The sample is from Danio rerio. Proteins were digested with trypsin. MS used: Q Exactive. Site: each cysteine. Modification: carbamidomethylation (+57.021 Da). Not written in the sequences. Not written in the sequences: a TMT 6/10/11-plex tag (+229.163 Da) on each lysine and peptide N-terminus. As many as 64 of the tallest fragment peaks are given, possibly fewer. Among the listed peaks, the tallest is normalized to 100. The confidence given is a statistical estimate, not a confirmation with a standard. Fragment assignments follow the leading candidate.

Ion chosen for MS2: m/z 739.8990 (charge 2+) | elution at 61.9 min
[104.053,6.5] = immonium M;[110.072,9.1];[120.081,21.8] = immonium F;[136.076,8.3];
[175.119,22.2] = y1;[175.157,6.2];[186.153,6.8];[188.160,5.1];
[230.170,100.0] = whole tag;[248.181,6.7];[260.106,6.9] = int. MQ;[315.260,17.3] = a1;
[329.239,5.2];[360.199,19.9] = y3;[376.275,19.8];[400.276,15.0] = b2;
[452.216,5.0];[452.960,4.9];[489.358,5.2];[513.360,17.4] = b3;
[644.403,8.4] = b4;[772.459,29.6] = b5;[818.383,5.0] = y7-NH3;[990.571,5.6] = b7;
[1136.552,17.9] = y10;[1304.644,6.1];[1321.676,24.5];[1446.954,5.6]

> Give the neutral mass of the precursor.
With 1.00728 as the proton mass, (m/z − 1.00728) × 2 = 1477.783 Da.

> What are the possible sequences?
IGLMQFAEGQR
Estimated probability: 99%

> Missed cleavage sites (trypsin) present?
There are none.